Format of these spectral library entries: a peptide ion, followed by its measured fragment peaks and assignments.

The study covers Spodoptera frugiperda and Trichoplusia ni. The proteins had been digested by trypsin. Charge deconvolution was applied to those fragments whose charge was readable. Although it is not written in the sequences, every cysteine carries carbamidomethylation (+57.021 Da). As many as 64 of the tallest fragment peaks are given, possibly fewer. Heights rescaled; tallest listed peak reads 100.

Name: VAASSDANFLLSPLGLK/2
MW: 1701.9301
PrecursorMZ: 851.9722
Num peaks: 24
126.605 5
143.118 33 a2
147.387 8
171.113 73 b2
178.214 24
217.496 5
228.622 6
242.151 12 b3
268.168 7 PLG internal
299.135 6
317.218 12 y3
441.429 8
527.355 100 y5
614.388 79 y6
672.300 9
727.471 47 y7
840.560 93 y8
987.630 34 y9
1049.506 7
1101.670 28 y10
1288.726 14
1375.778 9
1461.800 11 y14
1533.878 9
Reliability: 99%

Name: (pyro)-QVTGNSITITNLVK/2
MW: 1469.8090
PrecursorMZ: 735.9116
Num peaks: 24
130.086 8 y1-NH3
178.210 42
178.343 6
246.181 9 y2
273.121 24 TGN internal
312.155 13 b3
329.183 9 ITN internal
410.206 7
543.320 14 y10-NH3++
552.236 12 b6-H2O
574.363 10 y5
589.218 9
650.756 8
687.253 10
687.443 11 y6
714.278 10
788.494 100 y7
810.116 7
901.570 24 y8
988.608 39 y9
1007.887 8
1361.517 59
1379.525 42
1397.531 41
Reliability: 99%